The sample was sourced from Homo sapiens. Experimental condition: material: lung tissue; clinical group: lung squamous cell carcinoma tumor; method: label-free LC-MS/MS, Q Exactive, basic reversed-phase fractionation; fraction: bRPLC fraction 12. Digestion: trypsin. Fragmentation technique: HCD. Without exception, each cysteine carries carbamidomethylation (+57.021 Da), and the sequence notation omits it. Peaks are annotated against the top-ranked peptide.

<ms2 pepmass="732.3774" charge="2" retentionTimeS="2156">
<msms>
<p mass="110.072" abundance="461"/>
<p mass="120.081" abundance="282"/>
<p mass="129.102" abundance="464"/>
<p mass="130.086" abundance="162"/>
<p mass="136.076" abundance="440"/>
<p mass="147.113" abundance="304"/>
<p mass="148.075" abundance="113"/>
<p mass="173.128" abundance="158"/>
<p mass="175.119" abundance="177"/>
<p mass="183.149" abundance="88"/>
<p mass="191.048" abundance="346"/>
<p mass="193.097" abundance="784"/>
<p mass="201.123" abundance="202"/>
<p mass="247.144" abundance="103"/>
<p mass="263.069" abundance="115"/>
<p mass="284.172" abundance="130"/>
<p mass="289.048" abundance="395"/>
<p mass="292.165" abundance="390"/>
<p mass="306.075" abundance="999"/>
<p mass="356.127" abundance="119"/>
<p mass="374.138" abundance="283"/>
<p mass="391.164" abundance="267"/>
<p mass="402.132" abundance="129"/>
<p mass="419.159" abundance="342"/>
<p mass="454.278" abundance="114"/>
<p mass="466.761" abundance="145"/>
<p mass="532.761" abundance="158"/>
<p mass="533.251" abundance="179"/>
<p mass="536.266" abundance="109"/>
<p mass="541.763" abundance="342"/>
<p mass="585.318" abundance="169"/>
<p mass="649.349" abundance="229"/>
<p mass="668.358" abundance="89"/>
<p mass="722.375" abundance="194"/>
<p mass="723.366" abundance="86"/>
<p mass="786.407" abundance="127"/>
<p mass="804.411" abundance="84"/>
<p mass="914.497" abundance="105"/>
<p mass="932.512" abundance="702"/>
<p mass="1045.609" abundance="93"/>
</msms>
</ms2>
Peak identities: 110.072 immonium H, 129.102 y1-H2O, 130.086 y1-NH3, 147.113 y1, 191.048 b1, 284.172 y2, 306.075 b2, 391.164 a3, 419.159 b3, 454.278 y4, 466.761 y8^2+, 536.266 PLHMG internal, 585.318 y5, 649.349 PLHMGL internal, 722.375 y6, 932.512 y8
ID: (+43.01)-M(+15.99)DLLPLHMGLHK
Estimated probability: 0.99
Also possible: none in contention
PTMs: carbamylation on the N-terminus and oxidation on M1 | Error: -1.5 ppm | Source protein: Protein-glutamine gamma-glutamyltransferase 2 (TGM2, P21980) | Residues: 652-663 | Taxon: Homo sapiens | Order taken from the database: P5-L6, G9-L10